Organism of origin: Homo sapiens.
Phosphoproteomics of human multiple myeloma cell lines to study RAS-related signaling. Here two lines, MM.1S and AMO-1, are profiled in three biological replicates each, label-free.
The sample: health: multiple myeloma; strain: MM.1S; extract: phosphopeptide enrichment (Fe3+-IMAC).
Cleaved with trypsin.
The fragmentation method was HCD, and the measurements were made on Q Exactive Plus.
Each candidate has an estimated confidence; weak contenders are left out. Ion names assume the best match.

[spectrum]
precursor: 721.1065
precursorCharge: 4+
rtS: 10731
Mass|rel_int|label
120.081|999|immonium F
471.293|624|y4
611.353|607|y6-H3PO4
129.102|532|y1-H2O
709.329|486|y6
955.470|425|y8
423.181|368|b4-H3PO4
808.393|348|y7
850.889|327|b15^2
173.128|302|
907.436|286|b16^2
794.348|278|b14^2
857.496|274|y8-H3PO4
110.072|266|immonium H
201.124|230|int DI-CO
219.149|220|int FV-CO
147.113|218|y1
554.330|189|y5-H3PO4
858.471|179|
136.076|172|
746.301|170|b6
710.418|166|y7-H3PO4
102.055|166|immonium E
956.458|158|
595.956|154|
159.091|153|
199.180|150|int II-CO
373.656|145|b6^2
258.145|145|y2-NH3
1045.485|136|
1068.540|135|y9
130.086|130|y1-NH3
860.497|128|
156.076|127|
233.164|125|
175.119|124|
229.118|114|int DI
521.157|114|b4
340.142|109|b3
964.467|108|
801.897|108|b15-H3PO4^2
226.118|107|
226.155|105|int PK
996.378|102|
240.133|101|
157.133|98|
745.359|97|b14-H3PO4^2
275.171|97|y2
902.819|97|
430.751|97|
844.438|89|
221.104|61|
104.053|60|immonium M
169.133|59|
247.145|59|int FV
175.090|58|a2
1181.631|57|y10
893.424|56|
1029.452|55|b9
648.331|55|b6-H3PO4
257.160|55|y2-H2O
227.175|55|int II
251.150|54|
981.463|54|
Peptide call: AMHT(ph)PKPSVGEEKDIIIFVGT(ph)PVQK
Confidence: 0.99
Alternatives: none in contention
Modifications: phosphorylation on T4 and phosphorylation on T21
Monoisotopic mass: 2880.3898 Da
Precursor error: +2.5 ppm
Cleavages seen: 13 of 24
Protein: Proliferation marker protein Ki-67 (MKI67, P46013)
Protein positions: 1295-1319
Protein's organism: Homo sapiens
Measured neutral mass: 2880.397 Da